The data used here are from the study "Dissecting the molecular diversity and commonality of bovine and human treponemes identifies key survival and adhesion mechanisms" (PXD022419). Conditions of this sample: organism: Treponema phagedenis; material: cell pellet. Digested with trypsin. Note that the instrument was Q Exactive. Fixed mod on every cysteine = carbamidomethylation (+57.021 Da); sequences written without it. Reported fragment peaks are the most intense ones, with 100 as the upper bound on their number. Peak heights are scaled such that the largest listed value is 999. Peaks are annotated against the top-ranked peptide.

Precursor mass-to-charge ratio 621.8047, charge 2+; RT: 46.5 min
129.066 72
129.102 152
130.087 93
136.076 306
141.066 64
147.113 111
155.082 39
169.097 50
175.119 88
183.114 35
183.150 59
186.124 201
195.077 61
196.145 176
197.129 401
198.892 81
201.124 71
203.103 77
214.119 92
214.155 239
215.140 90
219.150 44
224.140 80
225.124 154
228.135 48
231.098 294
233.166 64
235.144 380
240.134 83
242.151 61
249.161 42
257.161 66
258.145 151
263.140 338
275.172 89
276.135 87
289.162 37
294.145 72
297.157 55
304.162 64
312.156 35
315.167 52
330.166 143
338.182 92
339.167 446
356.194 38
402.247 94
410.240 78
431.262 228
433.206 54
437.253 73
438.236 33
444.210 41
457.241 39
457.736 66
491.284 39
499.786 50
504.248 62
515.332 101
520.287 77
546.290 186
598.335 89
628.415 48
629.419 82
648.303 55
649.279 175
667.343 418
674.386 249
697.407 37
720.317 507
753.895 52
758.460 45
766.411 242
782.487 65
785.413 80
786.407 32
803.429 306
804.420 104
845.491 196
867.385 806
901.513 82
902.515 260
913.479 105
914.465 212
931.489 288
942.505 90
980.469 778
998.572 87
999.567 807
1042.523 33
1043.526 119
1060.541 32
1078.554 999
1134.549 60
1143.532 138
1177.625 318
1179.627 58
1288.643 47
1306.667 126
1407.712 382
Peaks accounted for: y1 +R 175.119, y2 +E 304.162, y3 +E 433.206, y5 +SE 649.279, y6 +A 720.317, y7 +F 867.385, y8 +L 980.469, y9 +Y 1143.532, b2 +VY 263.140, a2 235.144, Imm-Y 136.076
Sequence: VYLFASEEER
Confidence: 99%
Formula: C56H83N13O19; Theoretical neutral mass: 1241.5928 Da; Mass error: +1.6 ppm; Intensity explained: 24%; Cleavages seen: 8 of 9; Stretches of unproven order: S6-E7
Apparently also in the isolation window: IEPGSEIIIGGR [z=2] - y3 289.162, y4 402.247, y5 515.332, y6 628.415, y9 901.513